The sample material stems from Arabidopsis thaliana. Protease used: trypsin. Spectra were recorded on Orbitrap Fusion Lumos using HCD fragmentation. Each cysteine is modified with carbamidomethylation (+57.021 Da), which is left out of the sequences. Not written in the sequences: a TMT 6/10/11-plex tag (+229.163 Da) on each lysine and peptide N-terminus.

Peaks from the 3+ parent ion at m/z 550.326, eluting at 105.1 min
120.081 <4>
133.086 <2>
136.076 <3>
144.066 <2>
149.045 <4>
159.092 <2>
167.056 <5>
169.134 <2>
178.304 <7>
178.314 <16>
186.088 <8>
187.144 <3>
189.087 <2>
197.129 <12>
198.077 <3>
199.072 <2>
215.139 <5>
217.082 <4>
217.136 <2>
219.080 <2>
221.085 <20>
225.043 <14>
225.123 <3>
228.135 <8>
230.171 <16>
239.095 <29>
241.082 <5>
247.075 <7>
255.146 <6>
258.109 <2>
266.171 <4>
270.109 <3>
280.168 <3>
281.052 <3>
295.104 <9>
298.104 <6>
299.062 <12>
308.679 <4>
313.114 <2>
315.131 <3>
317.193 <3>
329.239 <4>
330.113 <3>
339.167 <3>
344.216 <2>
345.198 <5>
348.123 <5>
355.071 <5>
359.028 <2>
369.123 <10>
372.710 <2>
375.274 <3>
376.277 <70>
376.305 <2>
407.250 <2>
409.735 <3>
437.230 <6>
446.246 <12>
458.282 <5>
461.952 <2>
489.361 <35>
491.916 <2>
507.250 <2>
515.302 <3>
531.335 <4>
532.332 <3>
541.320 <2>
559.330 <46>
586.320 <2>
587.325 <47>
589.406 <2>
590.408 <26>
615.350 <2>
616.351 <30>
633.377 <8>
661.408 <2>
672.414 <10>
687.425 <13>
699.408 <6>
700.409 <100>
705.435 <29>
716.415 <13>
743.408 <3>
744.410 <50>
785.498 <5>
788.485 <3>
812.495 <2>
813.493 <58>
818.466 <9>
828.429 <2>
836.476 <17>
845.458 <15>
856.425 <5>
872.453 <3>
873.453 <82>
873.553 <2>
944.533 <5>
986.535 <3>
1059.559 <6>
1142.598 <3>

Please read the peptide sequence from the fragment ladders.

Precursor at m/z 550.326 and 3+, hence neutral mass 1647.956 Da.

y ions: C-terminus first, starting mass water plus a proton (19.018):
y1 376.277: +357.259 = K(+229.16)
y2 489.361: +113.084 = L/I
y3 590.408: +101.047 = T
y4 705.435: +115.027 = D
y5 836.476: +131.041 = M
Delta (MH+ - last y): 812.49 = an unread stretch

b-ion series, N-terminus onward, starting at 1.007 (a proton):
b1 329.239: +328.232 = V with the terminal +229.16
b2 458.282: +129.043 = E
b3 587.325: +129.043 = E
b4 700.409: +113.084 = L/I
b5 813.493: +113.084 = L/I
b6 944.533: +131.040 = M
b7 1059.559: +115.026 = D
From the last b ion to the whole peptide (MH+ - H2O): 571.39 = an unread stretch

The match is VEELIMDTLK (calculated mass 1647.952 Da). Telling L from I takes more than these masses.

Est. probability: 99%
Assignments:
700.409 → b4+
376.277 → y1+
813.493 → b5+
587.325 → b3+
559.330 → a3+
489.361 → y2+
705.435 → y4+
590.408 → y3+
836.476 → y5+
230.171 → cleaved tag
687.425 → y4-H2O+
197.129 → internal-TL-H2O
672.414 → a4+
818.466 → y5-H2O+
247.075 → internal-MD
1059.559 → b7+
458.282 → b2+
785.498 → a5+
944.533 → b6+
215.139 → internal-TL
348.123 → internal-MDT
329.239 → b1+
217.082 → internal-DT
187.144 → internal-TL-CO
330.113 → internal-MDT-H2O
1142.598 → b8-H2O+
409.735 → y5-H2O++
189.087 → internal-DT-CO
344.216 → y4-H2O++
199.072 → internal-DT-H2O
219.080 → internal-MD-CO